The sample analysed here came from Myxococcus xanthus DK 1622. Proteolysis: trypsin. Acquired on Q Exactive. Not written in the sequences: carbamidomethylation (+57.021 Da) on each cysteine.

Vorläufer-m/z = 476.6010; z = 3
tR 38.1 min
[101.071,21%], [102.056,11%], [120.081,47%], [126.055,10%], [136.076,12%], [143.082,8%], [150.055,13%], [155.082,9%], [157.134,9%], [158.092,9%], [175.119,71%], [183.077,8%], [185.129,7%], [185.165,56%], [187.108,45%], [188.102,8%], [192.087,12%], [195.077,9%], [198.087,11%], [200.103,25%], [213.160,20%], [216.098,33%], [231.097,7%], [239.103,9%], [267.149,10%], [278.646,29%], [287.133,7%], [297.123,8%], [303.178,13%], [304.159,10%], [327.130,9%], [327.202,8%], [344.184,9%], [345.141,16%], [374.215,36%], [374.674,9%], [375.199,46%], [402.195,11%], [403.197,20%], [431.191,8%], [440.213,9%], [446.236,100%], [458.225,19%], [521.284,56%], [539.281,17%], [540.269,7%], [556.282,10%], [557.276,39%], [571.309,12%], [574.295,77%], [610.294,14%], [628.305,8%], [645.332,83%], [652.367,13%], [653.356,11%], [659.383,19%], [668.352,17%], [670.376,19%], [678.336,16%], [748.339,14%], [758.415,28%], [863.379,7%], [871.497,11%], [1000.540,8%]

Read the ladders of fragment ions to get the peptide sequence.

Precursor m/z 476.6010, charge 3+, neutral mass 1426.781 Da.

y-ion series, C-terminus onward, starting at 19.018 (water plus a proton):
y1 175.119: +156.101 = R
y2 304.159: +129.040 = E
y3 375.199: +71.040 = A
y4 446.236: +71.037 = A
y5 574.295: +128.059 = Q
y6 645.332: +71.037 = A
y7 758.415: +113.083 = L/I
y8 871.497: +113.082 = L/I
y9 1000.540: +129.043 = E
Going from the last y ion to the whole peptide (MH+): 427.25 = an unassigned stretch

From a start of one proton (1.007), the b ions read from the N-terminal end:
b2 213.160: +212.153 = a gap that fits L/I + V (order open)
b3 327.202: +114.042 = N
b 670.376: +343.174 = an unassigned stretch

Across the two ladders, b 327.202 to the complement of y 1000.540: 101.05 = T

These steps get as far as <212.153>NTELLAQAAER, leaving the gaps open. L is written for L/I.

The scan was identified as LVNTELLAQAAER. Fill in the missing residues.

LV weighs 212.152, for the gap of 212.153.
Peptide mass: 1426.778 Da (calculated).

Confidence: firm, 99%
Identified fragments: 175.119 [y1 +R], 304.159 [y2 +E], 375.199 [y3 +A], 188.102 [y3 2+], 446.236 [y4 +A], 574.295 [y5 +Q], 645.332 [y6 +A], 758.415 [y7 +L], 871.497 [y8 +L], 1000.540 [y9 +E], 213.160 [b2 +LV], 327.202 [b3 +N], 670.376 [b6 +TEL], 158.092 [y1-NH3], 287.133 [y2-NH3], 556.282 [y5-H2O], 278.646 [y5-H2O 2+], 628.305 [y6-NH3], 539.281 [b5-H2O], 540.269 [b5-NH3], 652.367 [b6-H2O], 653.356 [b6-NH3], 185.165 [a2], 143.082 [int. AA], 157.134 [int. LA-CO], 185.129 [int. LA], 198.087 [int. NT-H2O], 200.103 [int. AQ], 216.098 [int. NT], 231.097 [int. TE], 327.130 [int. NTE-H2O], 344.184 [int. TEL], 345.141 [int. NTE], 458.225 [int. NTEL], 101.071 [immonium Q], 102.056 [immonium E]